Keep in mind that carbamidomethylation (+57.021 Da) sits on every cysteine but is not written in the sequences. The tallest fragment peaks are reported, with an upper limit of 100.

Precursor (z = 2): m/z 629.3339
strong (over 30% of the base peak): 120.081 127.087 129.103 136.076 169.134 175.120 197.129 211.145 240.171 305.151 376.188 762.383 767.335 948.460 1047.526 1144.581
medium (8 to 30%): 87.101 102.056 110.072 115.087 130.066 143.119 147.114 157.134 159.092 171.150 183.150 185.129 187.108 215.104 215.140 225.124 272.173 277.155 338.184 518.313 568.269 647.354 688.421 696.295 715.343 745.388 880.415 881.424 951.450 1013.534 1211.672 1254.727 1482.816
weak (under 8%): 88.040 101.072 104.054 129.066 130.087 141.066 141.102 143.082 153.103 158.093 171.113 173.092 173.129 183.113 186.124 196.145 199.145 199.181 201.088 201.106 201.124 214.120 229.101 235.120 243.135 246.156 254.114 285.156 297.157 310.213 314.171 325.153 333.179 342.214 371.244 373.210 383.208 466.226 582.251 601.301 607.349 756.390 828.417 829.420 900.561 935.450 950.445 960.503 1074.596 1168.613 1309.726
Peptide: LPVWDEFVPR [confident, 99%]
Modifications: none
Molecular formula: C61H88N14O15
Monoisotopic mass: 1256.6554 Da
Matched intensity: 34%
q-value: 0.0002
Interpreted peaks:
y1	175.120
y2	272.173
y3	371.244
y4	518.313
y5	647.354
y6	762.383
y7	948.460
y8	1047.526
y9	1144.581
b2	211.145
b3	310.213
y1-17	158.093
y7-17^2+	466.226
a2	183.150
EFV internal	376.188
PVW internal	383.208
D immonium	88.040
E immonium	102.056
F immonium	120.081
W immonium	159.092

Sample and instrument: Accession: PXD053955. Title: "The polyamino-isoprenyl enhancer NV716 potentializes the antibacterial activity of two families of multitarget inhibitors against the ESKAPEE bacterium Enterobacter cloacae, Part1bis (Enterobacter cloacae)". The sample was prepared from Enterobacter cloacae. The study tests whether the membrane-permeabilizing enhancer NV716 lets oxadiazolone (OX) and cyclipostin/cyclophostin (CyC) inhibitors act on Enterobacter cloacae. It identifies their protein targets by click-chemistry activity-based protein profiling. Cultures were treated with alkyne probes iBPyneOX or CyC32yne plus NV716, or DMSO plus NV716 as the control. Biotin-clicked proteins were enriched on streptavidin and compared by label-free quantification. Peptides were generated by digestion with trypsin. The spectra were recorded on Q Exactive Plus. Processing: isotope clusters collapsed and converted to charge 1; other peaks left as measured.